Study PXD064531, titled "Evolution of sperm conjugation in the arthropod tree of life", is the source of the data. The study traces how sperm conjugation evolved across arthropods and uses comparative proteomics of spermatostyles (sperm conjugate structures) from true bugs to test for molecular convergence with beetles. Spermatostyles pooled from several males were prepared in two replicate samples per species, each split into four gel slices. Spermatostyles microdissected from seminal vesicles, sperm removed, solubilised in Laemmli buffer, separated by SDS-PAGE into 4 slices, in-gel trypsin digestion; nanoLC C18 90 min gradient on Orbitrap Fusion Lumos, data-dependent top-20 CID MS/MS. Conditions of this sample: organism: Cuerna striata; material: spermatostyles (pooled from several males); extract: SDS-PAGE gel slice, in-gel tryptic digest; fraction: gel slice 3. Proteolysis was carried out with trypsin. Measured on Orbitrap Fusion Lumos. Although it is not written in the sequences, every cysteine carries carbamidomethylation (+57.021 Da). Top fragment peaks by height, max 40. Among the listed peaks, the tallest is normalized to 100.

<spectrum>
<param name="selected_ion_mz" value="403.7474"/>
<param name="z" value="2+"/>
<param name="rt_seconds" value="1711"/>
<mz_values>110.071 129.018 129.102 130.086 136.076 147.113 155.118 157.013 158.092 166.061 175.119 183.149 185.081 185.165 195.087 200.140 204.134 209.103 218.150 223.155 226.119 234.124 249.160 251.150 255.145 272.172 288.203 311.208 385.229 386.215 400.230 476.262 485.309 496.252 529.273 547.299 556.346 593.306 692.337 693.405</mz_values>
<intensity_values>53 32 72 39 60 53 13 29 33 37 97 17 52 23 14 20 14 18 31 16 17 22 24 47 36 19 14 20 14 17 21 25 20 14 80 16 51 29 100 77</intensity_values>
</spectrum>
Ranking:
- IHAGPIAK | confident, 99%
PTMs: none | Elemental formula: C37H63N11O9 | Intensity explained: 38% | Measured neutral mass: 805.480 Da | Order taken from the database: G4-P5
Peak identities: y7 693.41, y1-H2O 129.10, y1 147.11, imm H 110.07, y6 556.35, b2 251.15, y1-NH3 130.09, y2 218.15, b5 476.26, y2-H2O 200.14, y5 485.31, internal-AGP 226.12, a2 223.16